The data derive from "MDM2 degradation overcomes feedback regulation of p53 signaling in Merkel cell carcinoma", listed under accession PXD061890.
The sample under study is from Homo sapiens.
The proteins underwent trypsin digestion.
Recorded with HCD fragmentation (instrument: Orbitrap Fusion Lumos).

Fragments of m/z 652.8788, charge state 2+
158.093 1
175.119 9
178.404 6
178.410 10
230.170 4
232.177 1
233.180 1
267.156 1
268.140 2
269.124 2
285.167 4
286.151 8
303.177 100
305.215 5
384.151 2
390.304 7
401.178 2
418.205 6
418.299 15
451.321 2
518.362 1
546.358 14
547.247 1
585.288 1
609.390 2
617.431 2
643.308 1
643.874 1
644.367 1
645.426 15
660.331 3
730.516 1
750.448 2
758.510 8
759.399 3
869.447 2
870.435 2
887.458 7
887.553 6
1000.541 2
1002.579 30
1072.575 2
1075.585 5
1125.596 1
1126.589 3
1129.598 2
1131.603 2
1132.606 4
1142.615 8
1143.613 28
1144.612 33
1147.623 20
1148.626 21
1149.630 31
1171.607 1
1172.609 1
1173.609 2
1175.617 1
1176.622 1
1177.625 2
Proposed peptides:
- [+304.2071]-IQVLEDQR	firm, 99%
Mods: a TMTpro tag on the N-terminus | Theoretical neutral mass: 1303.7421 Da | Explained intensity: 55% | Bonds covered: 7 of 7 | Species: Homo sapiens | Measured neutral mass: 1303.743 Da | Order not shown by the fragments: none
Ions assigned:
158.093  y1-NH3
175.119  y1
285.167  y2-H2O
286.151  y2-NH3
303.177  y2
305.215  intact tag
390.304  a1
401.178  y3-NH3
418.205  y3
418.299  b1
518.362  a2
546.358  b2
547.247  y4
617.431  a3
643.308  y5-NH3
643.874  precursor-H2O++
644.367  precursor-NH3++
645.426  b3
660.331  y5
730.516  a4
758.510  b4
759.399  y6
869.447  y7-H2O
870.435  y7-NH3
887.458  y7
887.553  b5
1002.579  b6